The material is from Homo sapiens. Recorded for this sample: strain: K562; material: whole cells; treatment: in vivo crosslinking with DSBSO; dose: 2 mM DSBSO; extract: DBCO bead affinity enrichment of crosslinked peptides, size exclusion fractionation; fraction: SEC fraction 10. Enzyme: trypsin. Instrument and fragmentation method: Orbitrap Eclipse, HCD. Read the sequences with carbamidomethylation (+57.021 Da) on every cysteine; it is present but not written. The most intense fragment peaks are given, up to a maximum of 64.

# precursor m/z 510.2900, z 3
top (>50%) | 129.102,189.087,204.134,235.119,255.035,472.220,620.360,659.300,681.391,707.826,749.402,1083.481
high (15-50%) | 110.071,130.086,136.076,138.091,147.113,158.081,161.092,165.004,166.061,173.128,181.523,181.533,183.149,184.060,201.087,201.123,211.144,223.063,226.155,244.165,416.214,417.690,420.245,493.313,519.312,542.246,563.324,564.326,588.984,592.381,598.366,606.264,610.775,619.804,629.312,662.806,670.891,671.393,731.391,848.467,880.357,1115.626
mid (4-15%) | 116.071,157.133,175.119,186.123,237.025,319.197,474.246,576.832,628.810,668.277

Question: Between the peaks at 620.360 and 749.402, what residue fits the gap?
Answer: Difference 129.042, in line with glutamate (E) (residue mass 129.043).

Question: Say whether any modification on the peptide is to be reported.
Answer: Nope.

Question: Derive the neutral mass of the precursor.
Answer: The calculation (m/z − 1.00728) × 3 returns 1527.848 Da.

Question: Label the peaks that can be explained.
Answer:
129.10  y(1)-18
130.09  y(1)-17
147.11  y(1)
161.09  a(2)
189.09  b(2)
201.12  y(2)-17
319.20  y(3)
420.25  y(4)
493.31  internal PKPAV
519.31  y(5)
592.38  internal PKPAVV
620.36  y(6)
670.89  y(13)(2+)
671.39  y(13)(2+) isotope
681.39  b(7)
731.39  y(7)-18
749.40  y(7)
848.47  y(8)
1115.63  y(11)

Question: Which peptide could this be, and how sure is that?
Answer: TSPKPAVVETVTTAK (high)

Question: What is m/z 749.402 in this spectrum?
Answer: m/z 749.402 represents y(7), namely the last 7 residues (ETVTTAK), charge 1+.